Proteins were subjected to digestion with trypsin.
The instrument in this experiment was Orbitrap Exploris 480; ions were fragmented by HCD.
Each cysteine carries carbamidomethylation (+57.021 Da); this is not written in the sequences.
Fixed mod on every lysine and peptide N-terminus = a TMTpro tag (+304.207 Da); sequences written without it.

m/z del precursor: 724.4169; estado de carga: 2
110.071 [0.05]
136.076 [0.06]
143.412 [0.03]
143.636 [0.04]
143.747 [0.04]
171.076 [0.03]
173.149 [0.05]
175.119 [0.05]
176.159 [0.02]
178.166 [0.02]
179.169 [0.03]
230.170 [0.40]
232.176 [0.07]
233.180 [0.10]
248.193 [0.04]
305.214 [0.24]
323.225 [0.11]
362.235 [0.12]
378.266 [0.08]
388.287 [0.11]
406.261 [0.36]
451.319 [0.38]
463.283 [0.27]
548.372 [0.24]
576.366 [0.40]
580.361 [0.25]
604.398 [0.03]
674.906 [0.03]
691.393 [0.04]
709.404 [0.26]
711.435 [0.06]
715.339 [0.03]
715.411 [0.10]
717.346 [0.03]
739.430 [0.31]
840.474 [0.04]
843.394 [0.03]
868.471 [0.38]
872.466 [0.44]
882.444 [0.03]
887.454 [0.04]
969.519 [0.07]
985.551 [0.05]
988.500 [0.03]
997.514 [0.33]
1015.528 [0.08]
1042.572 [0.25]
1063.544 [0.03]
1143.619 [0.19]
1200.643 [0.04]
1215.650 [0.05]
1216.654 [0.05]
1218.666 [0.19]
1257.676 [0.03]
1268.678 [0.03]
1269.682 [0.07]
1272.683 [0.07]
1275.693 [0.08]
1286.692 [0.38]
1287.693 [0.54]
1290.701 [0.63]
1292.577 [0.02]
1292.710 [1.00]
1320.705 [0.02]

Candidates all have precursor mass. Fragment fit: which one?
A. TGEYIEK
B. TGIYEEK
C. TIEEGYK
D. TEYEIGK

Select B (TGIYEEK).

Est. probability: 0.99
Assignments: 136.076 is imm Y, 305.214 is cleaved tag, 378.266 is a_1, 406.261 is b_1, 451.319 is y_1, 463.283 is b_2, 548.372 is a_3, 576.366 is b_3, 580.361 is y_2, 691.393 is y_3-H2O, 709.404 is y_3, 711.435 is a_4, 715.411 is p-H2O++, 739.430 is b_4, 840.474 is a_5, 868.471 is b_5, 872.466 is y_4, 969.519 is a_6, 985.551 is y_5, 997.514 is b_6, 1042.572 is y_6